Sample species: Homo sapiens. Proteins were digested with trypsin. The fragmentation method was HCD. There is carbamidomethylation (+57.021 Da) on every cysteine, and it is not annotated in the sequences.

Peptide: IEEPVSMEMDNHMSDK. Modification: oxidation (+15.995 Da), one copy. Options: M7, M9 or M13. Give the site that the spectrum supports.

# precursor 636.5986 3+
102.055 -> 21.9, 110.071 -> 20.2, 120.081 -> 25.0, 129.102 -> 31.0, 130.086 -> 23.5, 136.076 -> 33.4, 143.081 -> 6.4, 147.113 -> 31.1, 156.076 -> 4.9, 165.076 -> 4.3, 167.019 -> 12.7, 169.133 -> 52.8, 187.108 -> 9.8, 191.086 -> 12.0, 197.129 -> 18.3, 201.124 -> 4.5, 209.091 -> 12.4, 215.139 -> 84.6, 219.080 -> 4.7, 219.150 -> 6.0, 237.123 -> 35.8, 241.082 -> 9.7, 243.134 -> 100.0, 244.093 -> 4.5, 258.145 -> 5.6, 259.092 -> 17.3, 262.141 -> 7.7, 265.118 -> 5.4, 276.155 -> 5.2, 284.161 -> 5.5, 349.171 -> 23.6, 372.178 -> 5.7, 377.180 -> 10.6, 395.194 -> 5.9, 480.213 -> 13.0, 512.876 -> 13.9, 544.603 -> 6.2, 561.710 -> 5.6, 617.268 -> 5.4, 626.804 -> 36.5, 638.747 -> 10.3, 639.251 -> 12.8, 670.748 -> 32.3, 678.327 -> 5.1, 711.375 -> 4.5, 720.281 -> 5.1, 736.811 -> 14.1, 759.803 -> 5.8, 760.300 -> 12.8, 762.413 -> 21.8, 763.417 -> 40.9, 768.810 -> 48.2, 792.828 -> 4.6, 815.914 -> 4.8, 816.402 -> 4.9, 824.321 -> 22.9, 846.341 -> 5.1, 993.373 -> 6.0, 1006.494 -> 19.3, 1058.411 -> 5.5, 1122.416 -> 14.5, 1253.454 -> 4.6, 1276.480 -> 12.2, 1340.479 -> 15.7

The peptide is IEEPVSMEM[Oxidation]DNHMSDK; the site is M9. Localization to M9 is in line with y(9)^2+ at 561.710, y(8) at 993.373 and y(9) at 1122.416; localization to M7 is not. M9 accounts for y(4) at 480.213, y(5) at 617.268 and y(7) at 846.341, which M13 cannot do.

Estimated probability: 99%
Fragment assignments: 102.06 = immonium E, 110.07 = immonium H, 129.10 = y(1)-H2O, 130.09 = y(1)-NH3, 147.11 = y(1), 169.13 = internal PV-CO, 187.11 = internal VS, 191.09 = internal SM-CO, 197.13 = internal PV, 215.14 = a(2), 219.08 = internal SM, 241.08 = internal EE-H2O, 243.13 = b(2), 259.09 = internal EE, 262.14 = y(2), 284.16 = internal PVS, 349.17 = y(3), 372.18 = b(3), 480.21 = y(4), 512.88 = y(13)^3+, 561.71 = y(9)^2+, 617.27 = y(5), 638.75 = y(11)-CH4SO^2+, 639.25 = y(11)-CH4SO^2+ isotope, 670.75 = y(11)^2+, 720.28 = y(12)^2+, 736.81 = y(13)-CH4SO^2+, 759.80 = y(13)-H2O^2+, 760.30 = y(13)-NH3^2+, 768.81 = y(13)^2+, 824.32 = y(14)-H2O^2+, 846.34 = y(7), 993.37 = y(8), 1122.42 = y(9), 1253.45 = y(10), 1340.48 = y(11)